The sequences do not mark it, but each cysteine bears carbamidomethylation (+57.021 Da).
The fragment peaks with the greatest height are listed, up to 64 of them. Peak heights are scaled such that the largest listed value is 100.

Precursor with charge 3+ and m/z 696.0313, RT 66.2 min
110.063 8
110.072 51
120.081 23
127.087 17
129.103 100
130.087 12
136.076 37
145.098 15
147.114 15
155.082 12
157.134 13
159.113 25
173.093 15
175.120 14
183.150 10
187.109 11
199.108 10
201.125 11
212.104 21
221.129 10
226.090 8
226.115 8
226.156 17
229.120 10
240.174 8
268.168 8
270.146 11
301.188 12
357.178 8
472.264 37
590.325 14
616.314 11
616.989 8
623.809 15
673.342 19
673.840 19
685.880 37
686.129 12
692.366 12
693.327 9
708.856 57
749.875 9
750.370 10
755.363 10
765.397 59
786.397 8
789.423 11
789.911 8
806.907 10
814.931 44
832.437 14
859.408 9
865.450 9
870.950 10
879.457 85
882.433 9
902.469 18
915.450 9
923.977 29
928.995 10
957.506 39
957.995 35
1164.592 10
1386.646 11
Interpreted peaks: 175.120 y1 | 472.264 y8++ | 623.809 y11++ | 673.342 y12++ | 708.856 y13++ | 765.397 y14++ | 814.931 y15++ | 879.457 y16++ | 928.995 y17++ | 957.506 y18++ | 173.093 b2 | 870.950 y16-NH3++ | 155.082 b2-H2O | 212.104 b3-H2O | 145.098 a2 | 673.840 y12++ 13C
Peptide: ATGVEVLAVGMDGANREQLR
Est. probability: 0.99
PTMs: none; Elemental formula: C86H148N28O30S; Calculated monoisotopic mass: 2085.0637 Da; Mass error: +4.0 ppm; Share of listed intensity explained: 38%; Bonds covered: 10 of 19; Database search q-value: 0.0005; Protein match: Collagen alpha-1(VII) chain isoform X1 (COL7A1, A0ABM5FJS4); Taxon: Pogona vitticeps; Residues whose order the peaks leave open: A1-T2, G10-D12, G13-L19

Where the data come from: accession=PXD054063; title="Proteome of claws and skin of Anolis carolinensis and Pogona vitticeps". Species listed for the study: Anolis carolinensis and Pogona vitticeps. Proteolysis: trypsin. Instrument = Orbitrap Exploris 480; fragmentation = HCD.